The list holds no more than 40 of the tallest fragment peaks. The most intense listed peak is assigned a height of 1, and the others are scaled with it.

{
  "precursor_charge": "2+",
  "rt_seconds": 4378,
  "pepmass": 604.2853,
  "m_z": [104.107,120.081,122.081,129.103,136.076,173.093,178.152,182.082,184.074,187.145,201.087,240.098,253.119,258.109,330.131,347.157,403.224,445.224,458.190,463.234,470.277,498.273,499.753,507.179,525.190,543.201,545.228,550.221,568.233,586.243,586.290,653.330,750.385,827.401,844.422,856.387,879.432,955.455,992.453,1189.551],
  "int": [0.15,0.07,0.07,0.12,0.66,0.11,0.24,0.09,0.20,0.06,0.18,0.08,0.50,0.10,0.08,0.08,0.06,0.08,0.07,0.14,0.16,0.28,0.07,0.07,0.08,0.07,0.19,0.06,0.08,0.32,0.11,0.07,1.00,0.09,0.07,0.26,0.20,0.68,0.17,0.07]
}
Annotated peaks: [(253.119, "y(2)"), (653.330, "y(6)"), (750.385, "y(7)"), (201.087, "b(2)"), (330.131, "b(3)"), (458.190, "b(4)"), (856.387, "b(8)"), (955.455, "b(9)"), (173.093, "a(2)"), (240.098, "int EQ-H2O"), (258.109, "int EQ"), (498.273, "int PPFGV"), (120.081, "immonium F"), (136.076, "immonium Y")]
Candidate: AEEQPPFGVYA, probability 99%
Modified residues: none
Monoisotopic mass: 1206.5557 Da
Precursor error: +0.3 ppm
Organism: Homo sapiens
Measured neutral mass: 1206.556 Da
Order not shown by the fragments: A1-E2, P6-G8, Y10-A11

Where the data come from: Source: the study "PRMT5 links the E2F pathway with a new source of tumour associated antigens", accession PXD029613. This one is from Homo sapiens. Sample details: strain: HCT116; material: colon cancer cells. Undigested sample; no protease applied. The mass spectrometer used for acquisition was Orbitrap Fusion Lumos.